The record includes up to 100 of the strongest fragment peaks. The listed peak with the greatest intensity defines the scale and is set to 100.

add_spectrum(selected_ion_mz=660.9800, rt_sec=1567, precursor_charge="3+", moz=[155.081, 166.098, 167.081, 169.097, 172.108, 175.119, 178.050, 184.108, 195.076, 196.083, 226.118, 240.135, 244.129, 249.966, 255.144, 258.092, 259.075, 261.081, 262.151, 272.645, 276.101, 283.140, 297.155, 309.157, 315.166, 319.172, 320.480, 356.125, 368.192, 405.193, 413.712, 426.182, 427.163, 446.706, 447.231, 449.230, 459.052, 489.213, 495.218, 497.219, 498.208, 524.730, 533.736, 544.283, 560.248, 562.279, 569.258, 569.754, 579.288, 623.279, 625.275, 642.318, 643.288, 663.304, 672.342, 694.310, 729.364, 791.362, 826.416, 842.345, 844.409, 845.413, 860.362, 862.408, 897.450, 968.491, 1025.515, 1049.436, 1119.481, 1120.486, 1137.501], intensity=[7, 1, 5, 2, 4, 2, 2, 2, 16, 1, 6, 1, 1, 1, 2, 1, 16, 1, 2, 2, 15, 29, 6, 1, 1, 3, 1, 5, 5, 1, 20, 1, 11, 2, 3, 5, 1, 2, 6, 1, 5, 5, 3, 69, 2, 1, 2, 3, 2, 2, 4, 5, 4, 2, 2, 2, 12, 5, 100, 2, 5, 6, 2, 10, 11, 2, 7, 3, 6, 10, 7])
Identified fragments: 175.119 (y1), 262.151 (y2), 319.172 (y3), 447.231 (y5), 544.283 (y6), 272.645 (y6^2), 672.342 (y7), 729.364 (y8), 826.416 (y9), 413.712 (y9^2), 897.450 (y10), 449.230 (y10^2), 968.491 (y11), 1025.515 (y12), 276.101 (b2), 643.288 (b6), 844.409 (y19-18^2), 258.092 (b2-18), 259.075 (b2-17), 309.157 (b3-64), 356.125 (b3-17), 426.182 (b4-18), 427.163 (b4-17), 497.219 (b5-18), 579.288 (b6-64), 625.275 (b6-18), 1137.501 (b12-18), 155.081 (int PG), 169.097 (int PA), 226.118 (int QP), 240.135 (int PAA), 283.140 (int PGQ), 297.155 (int PGAA), 368.192 (int PAAQ)
Ranking:
#1 QM(ox)PAAQDTPGAAPGQPGAGSR	99%
Modifications: oxidation on M2
Formula: C80H129N27O30S
Precursor error: +3.1 ppm
Matched intensity: 74%
Backbone bonds with an ion: 13 of 20
Protein match: Regulator of G-protein signaling 20 (RGS20, O76081)
Position in protein: 183-203
Neutral mass: 1979.918 Da
Order not shown by the fragments: Q1-M2, P3-Q6, D7-P9, G17-A18

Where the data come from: The specimen is from Homo sapiens. The enzyme used for digestion was trypsin. Spectra were acquired by HCD fragmentation.